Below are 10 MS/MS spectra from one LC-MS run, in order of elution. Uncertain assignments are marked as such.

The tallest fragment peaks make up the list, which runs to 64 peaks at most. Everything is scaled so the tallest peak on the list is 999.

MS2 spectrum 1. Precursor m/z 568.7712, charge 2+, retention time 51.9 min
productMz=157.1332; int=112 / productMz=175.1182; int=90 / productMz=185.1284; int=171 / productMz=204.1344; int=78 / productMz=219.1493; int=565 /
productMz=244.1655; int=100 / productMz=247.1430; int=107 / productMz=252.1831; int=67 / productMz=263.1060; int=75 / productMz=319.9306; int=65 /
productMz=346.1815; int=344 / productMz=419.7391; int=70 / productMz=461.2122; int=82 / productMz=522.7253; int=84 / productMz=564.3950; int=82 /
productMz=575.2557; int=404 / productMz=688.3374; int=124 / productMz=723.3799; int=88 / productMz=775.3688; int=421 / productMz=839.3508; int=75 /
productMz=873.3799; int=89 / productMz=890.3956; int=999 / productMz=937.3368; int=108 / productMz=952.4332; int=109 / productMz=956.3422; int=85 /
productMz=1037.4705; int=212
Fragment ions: y1 +R (175.1182), y3 +D[Carbamidomethyl]N (461.2122), y4 +N (575.2557), y5 +L (688.3374), y6 +S (775.3688), y7 +D (890.3956), y8 +F (1037.4705), b2 +VF (247.1430), y7-NH3 (873.3799), a2 (219.1493)
Assignment: VFDSLND[Carbamidomethyl]NR
Conf.: 0.30
Not ruled out: other, 0.70

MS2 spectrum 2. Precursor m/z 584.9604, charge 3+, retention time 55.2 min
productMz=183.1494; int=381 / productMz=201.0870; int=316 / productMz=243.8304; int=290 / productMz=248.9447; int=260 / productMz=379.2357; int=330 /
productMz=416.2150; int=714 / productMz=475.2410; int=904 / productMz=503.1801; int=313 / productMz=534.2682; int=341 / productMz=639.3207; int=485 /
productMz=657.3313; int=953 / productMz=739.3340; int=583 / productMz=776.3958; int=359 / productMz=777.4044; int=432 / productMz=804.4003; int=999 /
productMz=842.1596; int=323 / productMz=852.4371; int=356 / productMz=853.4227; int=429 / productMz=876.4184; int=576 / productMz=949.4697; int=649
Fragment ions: y4 (416.2150), y7 +DAH (739.3340), y9 +PI (949.4697), y9++ (475.2410), b6 (657.3313), b7 +F (804.4003), b6-H2O (639.3207), internal PIDAH (534.2682)
Assignment: RVNGETFPIDAHPN[Deamidated]GK
Conf.: 0.85
Not ruled out: other, 0.15
Molecular formula: C76H117N23O25
Error: +0.2 ppm
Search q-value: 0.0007

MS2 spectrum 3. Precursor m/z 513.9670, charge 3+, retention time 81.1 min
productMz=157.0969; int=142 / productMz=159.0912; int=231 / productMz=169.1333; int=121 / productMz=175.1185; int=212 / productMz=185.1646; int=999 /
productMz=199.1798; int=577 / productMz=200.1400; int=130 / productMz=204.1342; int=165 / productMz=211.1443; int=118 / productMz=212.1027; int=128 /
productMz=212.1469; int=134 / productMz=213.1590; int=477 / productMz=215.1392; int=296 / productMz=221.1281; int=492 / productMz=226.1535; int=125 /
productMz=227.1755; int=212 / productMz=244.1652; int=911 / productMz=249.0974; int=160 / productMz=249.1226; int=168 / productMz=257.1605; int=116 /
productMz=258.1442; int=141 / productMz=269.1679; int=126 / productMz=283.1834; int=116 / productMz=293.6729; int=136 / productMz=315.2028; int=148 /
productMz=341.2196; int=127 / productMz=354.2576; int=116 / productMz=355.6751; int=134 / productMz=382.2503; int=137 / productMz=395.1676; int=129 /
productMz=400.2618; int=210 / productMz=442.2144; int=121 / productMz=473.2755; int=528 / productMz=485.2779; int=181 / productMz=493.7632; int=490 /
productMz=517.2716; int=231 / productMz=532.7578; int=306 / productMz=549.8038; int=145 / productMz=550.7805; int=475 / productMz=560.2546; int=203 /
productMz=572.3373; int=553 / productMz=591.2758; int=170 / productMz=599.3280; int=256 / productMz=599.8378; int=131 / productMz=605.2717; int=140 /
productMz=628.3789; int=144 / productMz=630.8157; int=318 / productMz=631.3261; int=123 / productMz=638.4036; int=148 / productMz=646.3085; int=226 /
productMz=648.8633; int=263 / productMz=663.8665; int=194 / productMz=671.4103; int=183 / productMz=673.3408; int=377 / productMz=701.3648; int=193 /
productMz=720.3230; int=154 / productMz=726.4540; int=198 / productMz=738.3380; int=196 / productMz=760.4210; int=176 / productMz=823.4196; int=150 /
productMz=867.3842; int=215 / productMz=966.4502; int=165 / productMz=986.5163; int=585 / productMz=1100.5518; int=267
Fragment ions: y2 +GK (204.1342), y7 (760.4210), y9 +PE (986.5163), y9++ (493.7632), y10 +N (1100.5518), y10++ (550.7805), y12++ +LI (663.8665), b2 +LV (213.1590), a2 (185.1646), internal LIN (341.2196)
Assignment: LVLINPEIKEGEGK as its M+1 isotope
Conf.: 0.65
Not ruled out: other, 0.35

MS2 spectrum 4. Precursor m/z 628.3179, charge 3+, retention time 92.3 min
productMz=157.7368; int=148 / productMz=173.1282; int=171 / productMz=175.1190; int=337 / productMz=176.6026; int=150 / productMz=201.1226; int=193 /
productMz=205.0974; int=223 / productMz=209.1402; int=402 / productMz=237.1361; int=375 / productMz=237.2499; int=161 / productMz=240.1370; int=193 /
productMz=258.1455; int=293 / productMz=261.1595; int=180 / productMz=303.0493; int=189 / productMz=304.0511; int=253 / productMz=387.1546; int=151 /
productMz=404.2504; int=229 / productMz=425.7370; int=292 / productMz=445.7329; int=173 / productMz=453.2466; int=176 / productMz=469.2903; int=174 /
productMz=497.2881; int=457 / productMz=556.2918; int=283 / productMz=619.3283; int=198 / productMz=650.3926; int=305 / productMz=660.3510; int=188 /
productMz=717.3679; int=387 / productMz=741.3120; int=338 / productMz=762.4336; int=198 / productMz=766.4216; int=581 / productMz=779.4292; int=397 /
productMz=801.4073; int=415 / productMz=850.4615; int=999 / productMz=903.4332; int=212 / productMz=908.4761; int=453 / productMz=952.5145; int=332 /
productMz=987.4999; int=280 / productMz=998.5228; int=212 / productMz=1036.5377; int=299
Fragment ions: y3 +KEK (404.2504), y5 +FV (650.3926), y6 +E (779.4292), y7 +E (908.4761), y9 +GA (1036.5377), b2 +HV (237.1361), b4 +FI (497.2881), b5 +Y (660.3510), b6 +G (717.3679), b8 +EG (903.4332), y2-H2O (258.1455), y7-H2O++ (445.7329), a2 (209.1402), a4 (469.2903), internal EGAE (387.1546)
Assignment: HVFIYGEGAEEFVKEK as its M+1 isotope
Conf.: 0.99
Molecular formula: C88H128N20O26
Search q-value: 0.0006

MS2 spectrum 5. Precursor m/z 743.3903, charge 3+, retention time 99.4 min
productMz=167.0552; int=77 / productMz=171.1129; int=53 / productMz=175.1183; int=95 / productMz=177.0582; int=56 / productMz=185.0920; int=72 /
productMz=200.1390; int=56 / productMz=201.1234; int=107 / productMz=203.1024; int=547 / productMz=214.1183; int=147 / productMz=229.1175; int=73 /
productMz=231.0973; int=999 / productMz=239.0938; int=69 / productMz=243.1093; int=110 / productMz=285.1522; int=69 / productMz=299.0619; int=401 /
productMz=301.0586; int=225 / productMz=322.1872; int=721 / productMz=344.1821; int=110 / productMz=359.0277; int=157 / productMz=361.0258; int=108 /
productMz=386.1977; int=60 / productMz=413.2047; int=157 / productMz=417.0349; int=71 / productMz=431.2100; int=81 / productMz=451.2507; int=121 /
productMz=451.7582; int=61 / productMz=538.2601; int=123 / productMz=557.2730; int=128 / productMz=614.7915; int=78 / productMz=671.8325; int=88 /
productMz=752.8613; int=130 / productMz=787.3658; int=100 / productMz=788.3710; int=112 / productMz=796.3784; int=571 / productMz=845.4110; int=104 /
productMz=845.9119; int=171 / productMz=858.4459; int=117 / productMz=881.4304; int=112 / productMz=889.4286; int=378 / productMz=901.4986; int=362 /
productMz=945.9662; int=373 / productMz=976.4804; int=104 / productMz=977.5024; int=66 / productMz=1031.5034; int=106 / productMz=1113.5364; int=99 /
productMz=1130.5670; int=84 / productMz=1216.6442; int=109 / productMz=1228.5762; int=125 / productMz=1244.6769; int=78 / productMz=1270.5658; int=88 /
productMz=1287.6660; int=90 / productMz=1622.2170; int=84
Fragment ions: y8 (901.4986), y8++ (451.2507), y11 +SDI (1216.6442), y12 +A (1287.6660), y17++ (858.4459), b2 +VN (214.1183), b3 +A (285.1522), y2-H2O (200.1390), y2-NH3 (201.1234)
Assignment: VNANIGNSGLASDIPTEVEKAK as its M+1 isotope
Conf.: 0.90
Molecular formula: C94H159N27O35
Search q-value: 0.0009

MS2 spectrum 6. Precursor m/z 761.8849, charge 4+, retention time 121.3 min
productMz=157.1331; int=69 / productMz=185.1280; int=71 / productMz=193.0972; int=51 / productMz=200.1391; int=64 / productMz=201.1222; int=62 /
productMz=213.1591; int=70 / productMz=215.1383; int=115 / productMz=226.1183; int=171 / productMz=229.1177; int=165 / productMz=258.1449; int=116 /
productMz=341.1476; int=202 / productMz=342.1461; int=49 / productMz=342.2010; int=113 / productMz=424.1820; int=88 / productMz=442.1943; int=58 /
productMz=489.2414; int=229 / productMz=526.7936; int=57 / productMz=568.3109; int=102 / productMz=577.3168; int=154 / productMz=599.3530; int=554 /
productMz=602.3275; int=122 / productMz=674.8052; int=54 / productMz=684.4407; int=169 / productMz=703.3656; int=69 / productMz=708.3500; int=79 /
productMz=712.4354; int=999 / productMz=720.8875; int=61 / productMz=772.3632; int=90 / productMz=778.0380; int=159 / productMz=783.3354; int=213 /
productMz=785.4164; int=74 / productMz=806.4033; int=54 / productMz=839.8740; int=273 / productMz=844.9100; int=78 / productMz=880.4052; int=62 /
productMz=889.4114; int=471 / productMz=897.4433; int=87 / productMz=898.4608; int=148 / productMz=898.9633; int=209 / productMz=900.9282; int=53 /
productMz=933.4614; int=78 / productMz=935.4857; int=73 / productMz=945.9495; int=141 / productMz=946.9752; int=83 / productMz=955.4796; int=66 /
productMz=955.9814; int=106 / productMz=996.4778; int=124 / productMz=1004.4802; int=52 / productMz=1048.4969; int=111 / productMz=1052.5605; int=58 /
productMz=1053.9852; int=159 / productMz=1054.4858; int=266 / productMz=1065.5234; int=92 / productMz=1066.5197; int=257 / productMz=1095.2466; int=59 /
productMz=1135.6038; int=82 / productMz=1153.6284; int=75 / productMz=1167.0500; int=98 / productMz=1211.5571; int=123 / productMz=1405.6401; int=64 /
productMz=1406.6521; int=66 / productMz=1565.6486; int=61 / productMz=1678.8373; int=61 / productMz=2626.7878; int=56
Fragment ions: y4 (489.2414), y5 +I (602.3275), y6 +T (703.3656), y8 +ET (933.4614), y9 +D (1048.4969), y10 +Y (1211.5571), y11++ +H (674.8052), y12 +G (1405.6401), y13 +C[Carbamidomethyl] (1565.6486), y13++ (783.3354), y14++ +I (839.8740), y15++ +V (889.4114), y16++ +L (945.9495), y17++ +T (996.4778), y18++ +D (1053.9852), y20+++ +PQ (778.0380), b5 (599.3530), b6 +L (712.4354), b9 +PQD (1052.5605), b9++ (526.7936), b10 +T (1153.6284), b10++ (577.3168), y15-H2O++ (880.4052), b10-H2O (1135.6038), b10-H2O++ (568.3109), a6 (684.4407), internal VL (213.1591), internal LT (215.1383), internal PQ (226.1183), internal PQD (341.1476), internal PQDT (442.1943), y18++ 13C (1054.4858), y12 13C (1406.6521)
Assignment: RVLTELPQDTLVIC[Carbamidomethyl]GHYDETTIGQER as its M+1 isotope
Conf.: 0.99
Molecular formula: C130H211N37O45S
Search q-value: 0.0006

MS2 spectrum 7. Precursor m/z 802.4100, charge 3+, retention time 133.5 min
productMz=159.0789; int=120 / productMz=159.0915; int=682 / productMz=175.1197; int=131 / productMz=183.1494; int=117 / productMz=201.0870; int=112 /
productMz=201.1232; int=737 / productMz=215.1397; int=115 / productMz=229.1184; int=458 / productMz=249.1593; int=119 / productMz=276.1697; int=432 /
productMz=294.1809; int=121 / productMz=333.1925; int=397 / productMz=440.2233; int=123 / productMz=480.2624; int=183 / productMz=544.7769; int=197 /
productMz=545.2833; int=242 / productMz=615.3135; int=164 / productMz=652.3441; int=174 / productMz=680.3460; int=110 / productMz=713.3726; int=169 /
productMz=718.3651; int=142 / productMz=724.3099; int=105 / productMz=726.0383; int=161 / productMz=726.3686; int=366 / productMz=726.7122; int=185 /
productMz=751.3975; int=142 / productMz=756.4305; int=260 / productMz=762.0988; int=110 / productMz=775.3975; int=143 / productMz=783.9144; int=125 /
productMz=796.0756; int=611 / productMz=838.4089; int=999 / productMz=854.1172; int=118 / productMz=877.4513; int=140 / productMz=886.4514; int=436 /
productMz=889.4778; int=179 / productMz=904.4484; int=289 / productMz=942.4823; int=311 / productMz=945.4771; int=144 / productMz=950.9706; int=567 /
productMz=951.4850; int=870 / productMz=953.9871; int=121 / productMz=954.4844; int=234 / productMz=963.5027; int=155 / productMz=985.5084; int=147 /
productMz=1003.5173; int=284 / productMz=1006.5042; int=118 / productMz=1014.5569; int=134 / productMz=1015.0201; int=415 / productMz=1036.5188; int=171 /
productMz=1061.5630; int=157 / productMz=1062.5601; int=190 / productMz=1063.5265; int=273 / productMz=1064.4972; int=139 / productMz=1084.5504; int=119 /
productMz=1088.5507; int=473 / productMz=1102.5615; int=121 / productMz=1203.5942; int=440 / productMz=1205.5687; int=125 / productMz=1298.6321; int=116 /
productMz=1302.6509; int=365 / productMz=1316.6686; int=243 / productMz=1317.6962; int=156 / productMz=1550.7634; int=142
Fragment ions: y2 +WK (333.1925), y3 +F (480.2624), y5 +AT (652.3441), y7 +GE (838.4089), y8 +I (951.4850), y9 +H (1088.5507), y9++ (544.7769), y10 +D (1203.5942), y11 +V (1302.6509), y16++ (886.4514), y17++ +E (950.9706), y18++ +K (1015.0201), y19+++ +F (726.0383), b2 +EV (229.1184), b8 (904.4484), b9 +V (1003.5173), b10 +V (1102.5615), b12 +VD (1316.6686), b14++ +HI (783.9144), b19++ (1036.5188), y16-H2O++ (877.4513), y18-NH3++ (1006.5042), b5-H2O (615.3135), b9-H2O (985.5084), b10-H2O (1084.5504), b13-H2O++ (718.3651), b14-NH3++ (775.3975), b18-H2O++ (953.9871), b18-NH3++ (954.4844), a2 (201.1232), p-H2O+++ (796.0756), internal EA (201.0870), internal FK (276.1697), W immonium (159.0915), y9++ 13C (545.2833), y19+++ 13C (726.3686)
Assignment: EVFKEGVDVVVDHIGEATFWK as its M+1 isotope
Conf.: 0.99
Molecular formula: C112H166N26O33
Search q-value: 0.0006

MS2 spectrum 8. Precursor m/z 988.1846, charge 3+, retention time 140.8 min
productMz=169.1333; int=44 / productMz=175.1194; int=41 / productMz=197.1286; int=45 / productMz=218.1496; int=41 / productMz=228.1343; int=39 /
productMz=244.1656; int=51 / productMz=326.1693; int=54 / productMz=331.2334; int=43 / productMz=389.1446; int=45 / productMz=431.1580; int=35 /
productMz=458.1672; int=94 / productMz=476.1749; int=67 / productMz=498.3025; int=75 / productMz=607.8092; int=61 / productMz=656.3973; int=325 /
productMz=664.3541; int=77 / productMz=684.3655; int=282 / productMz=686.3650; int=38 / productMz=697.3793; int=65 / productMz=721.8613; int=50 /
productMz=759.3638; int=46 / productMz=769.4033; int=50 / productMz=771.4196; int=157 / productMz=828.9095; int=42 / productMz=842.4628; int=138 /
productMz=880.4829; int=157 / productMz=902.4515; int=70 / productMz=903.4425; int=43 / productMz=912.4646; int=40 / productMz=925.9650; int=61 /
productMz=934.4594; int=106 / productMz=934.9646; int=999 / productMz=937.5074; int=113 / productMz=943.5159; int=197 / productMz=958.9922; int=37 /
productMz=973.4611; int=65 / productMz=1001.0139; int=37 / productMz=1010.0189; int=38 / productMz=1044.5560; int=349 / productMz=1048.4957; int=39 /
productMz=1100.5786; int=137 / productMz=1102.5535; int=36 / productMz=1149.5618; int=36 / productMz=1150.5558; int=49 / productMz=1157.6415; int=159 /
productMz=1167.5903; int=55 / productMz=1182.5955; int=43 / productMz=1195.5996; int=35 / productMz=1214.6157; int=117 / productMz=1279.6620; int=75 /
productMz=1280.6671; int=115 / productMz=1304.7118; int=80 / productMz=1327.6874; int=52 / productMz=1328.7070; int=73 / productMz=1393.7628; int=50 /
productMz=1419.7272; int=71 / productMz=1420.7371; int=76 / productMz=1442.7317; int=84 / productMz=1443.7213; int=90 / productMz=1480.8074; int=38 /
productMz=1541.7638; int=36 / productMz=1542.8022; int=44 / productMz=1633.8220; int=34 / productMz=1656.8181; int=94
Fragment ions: y2 +AK (218.1496), y3 +L (331.2334), y6 +PVE (656.3973), y7 +D (771.4196), y8 +A (842.4628), y9 +T (943.5159), y10 +T (1044.5560), y11 +L (1157.6415), y12 +F (1304.7118), y13 +D (1419.7272), y15 +DV (1633.8220), b4 (498.3025), b6 +GE (684.3655), b8 +PV (880.4829), b9 +G (937.5074), b10 +Y (1100.5786), b11 +N (1214.6157), b11++ (607.8092), b12 +I (1327.6874), b12++ (664.3541), b13 +D (1442.7317), b13++ (721.8613), b15 +VD (1656.8181), b15++ (828.9095), b16++ +F (902.4515), b17++ +L (958.9922), y24-H2O++ (1279.6620), b18-NH3++ (1001.0139), internal PV-CO (169.1333), internal PV (197.1286), internal NI (228.1343), internal EPV (326.1693), y13 13C (1420.7371)
Assignment: DRILGEPVGYNIDVDFLTTADPVELAK as its M+2 isotope
Conf.: 0.99
Molecular formula: C133H210N32O44
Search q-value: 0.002

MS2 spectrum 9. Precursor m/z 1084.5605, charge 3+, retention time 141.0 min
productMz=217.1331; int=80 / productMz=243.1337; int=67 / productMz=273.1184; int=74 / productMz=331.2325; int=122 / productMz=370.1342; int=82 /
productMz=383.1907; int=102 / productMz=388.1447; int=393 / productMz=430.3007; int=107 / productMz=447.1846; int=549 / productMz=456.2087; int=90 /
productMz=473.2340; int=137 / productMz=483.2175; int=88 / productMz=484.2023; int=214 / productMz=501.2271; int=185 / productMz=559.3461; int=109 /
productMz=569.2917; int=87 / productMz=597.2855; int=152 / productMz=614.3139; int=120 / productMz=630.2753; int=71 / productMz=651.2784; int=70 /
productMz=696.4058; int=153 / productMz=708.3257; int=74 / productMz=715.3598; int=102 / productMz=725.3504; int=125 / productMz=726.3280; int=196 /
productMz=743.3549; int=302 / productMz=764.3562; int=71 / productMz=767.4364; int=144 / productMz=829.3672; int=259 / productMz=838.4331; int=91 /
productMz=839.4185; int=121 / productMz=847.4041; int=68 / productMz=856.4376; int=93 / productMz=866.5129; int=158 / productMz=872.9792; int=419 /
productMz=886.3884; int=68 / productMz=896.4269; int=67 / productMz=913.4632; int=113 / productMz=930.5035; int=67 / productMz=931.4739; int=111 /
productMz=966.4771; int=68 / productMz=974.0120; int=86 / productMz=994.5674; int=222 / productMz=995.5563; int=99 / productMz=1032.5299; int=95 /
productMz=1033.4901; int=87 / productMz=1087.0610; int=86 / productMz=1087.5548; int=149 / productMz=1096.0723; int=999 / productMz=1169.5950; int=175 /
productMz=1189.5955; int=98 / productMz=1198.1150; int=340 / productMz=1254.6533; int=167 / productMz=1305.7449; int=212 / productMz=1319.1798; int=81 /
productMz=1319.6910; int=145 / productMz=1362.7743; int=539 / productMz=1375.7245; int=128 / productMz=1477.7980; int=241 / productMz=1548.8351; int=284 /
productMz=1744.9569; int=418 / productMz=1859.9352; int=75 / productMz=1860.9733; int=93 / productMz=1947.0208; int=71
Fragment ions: y3 +ALK (331.2325), y4 +V (430.3007), y5 +E (559.3461), y6 +H (696.4058), y7 +A (767.4364), y8 +V (866.5129), y9 +Q (994.5674), y12 +PTI (1305.7449), y13 +G (1362.7743), y14 +D (1477.7980), y15 +A (1548.8351), y17 +PV (1744.9569), y17++ (872.9792), y18++ +D (930.5035), y19 +S (1947.0208), y19++ (974.0120), y21++ +PF (1096.0723), y22++ +F (1169.5950), y23++ +G (1198.1150), y24++ +I (1254.6533), y25++ +E (1319.1798), y26++ +L (1375.7245), b3 +NGT (273.1184), b4 +D (388.1447), b5 +I (501.2271), b6 +L (614.3139), b7 +E (743.3549), b8 +I (856.4376), b9 +G (913.4632), y21-H2O++ (1087.0610), y21-NH3++ (1087.5548), y23-NH3++ (1189.5955), b4-H2O (370.1342), b5-H2O (483.2175), b5-NH3 (484.2023), b6-NH3 (597.2855), b7-H2O (725.3504), b7-NH3 (726.3280), b8-H2O (838.4331), b8-NH3 (839.4185), b9-NH3 (896.4269), a5 (473.2340), a7 (715.3598), internal LE (243.1337), internal DPVA (383.1907), internal PFSD (447.1846), y25++ 13C (1319.6910)
Assignment: NGTDILEIGFPFSDPVADGPTIQVAHEVALK as its M+1 isotope
Conf.: 0.99
Molecular formula: C147H228N36O47
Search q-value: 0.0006

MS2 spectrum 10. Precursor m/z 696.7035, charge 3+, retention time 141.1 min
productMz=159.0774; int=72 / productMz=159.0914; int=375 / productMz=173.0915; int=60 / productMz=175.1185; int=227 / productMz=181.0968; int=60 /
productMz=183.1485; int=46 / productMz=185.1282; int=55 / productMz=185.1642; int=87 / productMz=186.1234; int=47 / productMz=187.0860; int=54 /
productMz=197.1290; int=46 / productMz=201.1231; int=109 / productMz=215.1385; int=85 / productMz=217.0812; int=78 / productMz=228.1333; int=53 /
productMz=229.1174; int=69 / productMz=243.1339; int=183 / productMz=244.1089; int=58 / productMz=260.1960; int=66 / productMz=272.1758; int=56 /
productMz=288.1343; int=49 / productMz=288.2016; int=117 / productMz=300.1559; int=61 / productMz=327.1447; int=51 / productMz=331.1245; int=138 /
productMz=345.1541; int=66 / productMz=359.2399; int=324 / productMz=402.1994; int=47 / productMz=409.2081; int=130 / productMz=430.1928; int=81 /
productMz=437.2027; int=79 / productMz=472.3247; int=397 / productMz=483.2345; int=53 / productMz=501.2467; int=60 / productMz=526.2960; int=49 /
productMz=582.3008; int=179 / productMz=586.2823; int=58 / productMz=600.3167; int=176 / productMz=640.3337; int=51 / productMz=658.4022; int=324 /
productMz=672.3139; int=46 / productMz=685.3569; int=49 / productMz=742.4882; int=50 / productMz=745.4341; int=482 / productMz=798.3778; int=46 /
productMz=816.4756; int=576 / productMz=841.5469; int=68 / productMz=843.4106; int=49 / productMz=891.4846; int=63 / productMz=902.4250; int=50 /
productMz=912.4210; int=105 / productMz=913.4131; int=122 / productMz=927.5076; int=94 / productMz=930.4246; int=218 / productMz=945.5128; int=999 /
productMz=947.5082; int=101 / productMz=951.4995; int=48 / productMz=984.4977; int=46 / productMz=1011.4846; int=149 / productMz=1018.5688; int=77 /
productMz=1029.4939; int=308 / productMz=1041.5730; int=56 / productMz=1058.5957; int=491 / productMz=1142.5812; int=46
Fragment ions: y1 +R (175.1185), y2 +L (288.2016), y3 +A (359.2399), y4 +I (472.3247), y5 +W (658.4022), y6 +S (745.4341), y7 +A (816.4756), y8 +E (945.5128), y9 +I (1058.5957), b2 +WG (244.1089), b3 +T (345.1541), b5 +VG (501.2467), b6 +V (600.3167), b9 +SEN (930.4246), b10 +V (1029.4939), b11 +I (1142.5812), y8-H2O (927.5076), y9-NH3 (1041.5730), b3-H2O (327.1447), b5-H2O (483.2345), b6-H2O (582.3008), b8-H2O (798.3778), b9-H2O (912.4210), b9-NH3 (913.4131), b10-H2O (1011.4846), internal GT (159.0774), internal IA (185.1282), internal TV (201.1231), internal IE-CO (215.1385), internal SE (217.0812), internal IE (243.1339), internal SEN (331.1245), internal VSEN (430.1928), W immonium (159.0914)
Assignment: WGTVGVSENVIEASWIALR as its M+1 isotope
Conf.: 0.99
Molecular formula: C95H147N25O28
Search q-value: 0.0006

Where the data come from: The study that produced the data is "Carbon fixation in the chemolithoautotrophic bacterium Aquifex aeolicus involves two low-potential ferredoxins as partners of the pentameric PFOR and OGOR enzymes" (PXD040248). The sample was obtained from Aquifex aeolicus. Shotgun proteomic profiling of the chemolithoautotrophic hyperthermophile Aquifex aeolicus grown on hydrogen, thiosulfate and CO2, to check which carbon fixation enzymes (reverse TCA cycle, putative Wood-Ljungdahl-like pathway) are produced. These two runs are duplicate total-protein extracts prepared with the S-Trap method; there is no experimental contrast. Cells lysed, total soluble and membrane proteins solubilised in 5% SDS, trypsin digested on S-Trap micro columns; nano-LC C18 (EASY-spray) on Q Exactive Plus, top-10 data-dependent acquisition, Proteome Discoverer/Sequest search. Sample conditions: strain: VF5; material: cells; medium: SME mineral medium with H2/CO2 and thiosulfate; time: late exponential phase; extract: soluble fraction. Digestion: trypsin. The experiment used HCD for fragmentation.